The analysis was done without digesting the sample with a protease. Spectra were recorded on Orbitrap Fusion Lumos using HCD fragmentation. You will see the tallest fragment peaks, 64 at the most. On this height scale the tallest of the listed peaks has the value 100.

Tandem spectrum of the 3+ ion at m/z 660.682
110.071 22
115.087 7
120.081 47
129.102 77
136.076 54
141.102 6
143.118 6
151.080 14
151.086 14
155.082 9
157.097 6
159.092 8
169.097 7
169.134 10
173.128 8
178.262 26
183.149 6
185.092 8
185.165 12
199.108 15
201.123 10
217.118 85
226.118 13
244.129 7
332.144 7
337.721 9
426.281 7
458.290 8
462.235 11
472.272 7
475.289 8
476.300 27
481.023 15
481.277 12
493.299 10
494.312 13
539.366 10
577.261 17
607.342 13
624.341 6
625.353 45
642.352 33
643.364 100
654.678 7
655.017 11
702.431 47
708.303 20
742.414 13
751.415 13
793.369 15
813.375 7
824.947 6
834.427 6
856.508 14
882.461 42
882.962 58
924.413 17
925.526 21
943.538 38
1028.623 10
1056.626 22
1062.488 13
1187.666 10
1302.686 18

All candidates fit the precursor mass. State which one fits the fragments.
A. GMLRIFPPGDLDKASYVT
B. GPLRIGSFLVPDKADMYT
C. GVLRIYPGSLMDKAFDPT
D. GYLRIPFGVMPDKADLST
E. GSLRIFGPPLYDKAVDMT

Option C.

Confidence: 99%
Identified fragments: 217.12 -> y2; 129.10 -> a2; 882.96 -> b16++ M+1; 136.08 -> Imm-Y; 702.43 -> b6; 120.08 -> Imm-F; 882.46 -> b16++; 943.54 -> b9; 1056.63 -> b10; 925.53 -> b9-H2O; 1302.69 -> b12; 924.41 -> y8; 793.37 -> y7; 199.11 -> y2-H2O; 856.51 -> b8; 742.41 -> b14-H2O++; 751.42 -> b14++; 462.24 -> int(DKAF); 655.02 -> parent-H2O+++ M+1; 201.12 -> int(SL); 539.37 -> b5; 1187.67 -> b11; 1028.62 -> a10; 155.08 -> int(PG); 173.13 -> int(SL-CO); 426.28 -> b4; 472.27 -> b9++; 654.68 -> parent-H2O+++; 244.13 -> int(DK); 332.14 -> y3; 157.10 -> b2; 824.95 -> b15++